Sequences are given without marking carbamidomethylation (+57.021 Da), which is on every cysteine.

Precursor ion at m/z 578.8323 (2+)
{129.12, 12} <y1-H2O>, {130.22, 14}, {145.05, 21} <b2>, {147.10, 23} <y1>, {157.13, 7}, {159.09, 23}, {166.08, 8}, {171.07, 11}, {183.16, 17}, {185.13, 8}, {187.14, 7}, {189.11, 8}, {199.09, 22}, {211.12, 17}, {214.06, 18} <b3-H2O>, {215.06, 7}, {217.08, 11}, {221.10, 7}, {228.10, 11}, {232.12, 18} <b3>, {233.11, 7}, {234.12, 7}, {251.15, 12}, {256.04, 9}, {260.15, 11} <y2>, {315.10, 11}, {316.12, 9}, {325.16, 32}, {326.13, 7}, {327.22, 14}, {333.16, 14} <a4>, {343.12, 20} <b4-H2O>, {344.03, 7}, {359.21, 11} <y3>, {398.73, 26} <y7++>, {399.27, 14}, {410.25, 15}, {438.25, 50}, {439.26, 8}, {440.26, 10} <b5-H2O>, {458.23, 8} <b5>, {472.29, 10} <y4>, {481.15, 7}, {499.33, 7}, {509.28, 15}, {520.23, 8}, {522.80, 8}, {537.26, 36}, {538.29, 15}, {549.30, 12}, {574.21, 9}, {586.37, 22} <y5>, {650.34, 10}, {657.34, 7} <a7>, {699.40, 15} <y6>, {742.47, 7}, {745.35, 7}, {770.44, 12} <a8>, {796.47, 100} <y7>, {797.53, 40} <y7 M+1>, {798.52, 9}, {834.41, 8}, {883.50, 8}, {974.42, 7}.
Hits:
- SGSEPLNLVIK (99%)
Calculated monoisotopic mass: 1155.6499 Da
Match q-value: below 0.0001
Protein: Glycogen debranching enzyme, putative (Tery_2589, Q111N8)
Species: Trichodesmium erythraeum
Measured neutral mass: 1155.650 Da
Order not shown by the fragments: S1-G2

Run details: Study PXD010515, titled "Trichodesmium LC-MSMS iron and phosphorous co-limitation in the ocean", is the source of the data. The material is from Trichodesmium erythraeum IMS101. The sample: strain: IMS101. Enzyme: trypsin. The measurements were made on Orbitrap Fusion. Low-resolution MS/MS; allow 0.5 m/z on fragment masses.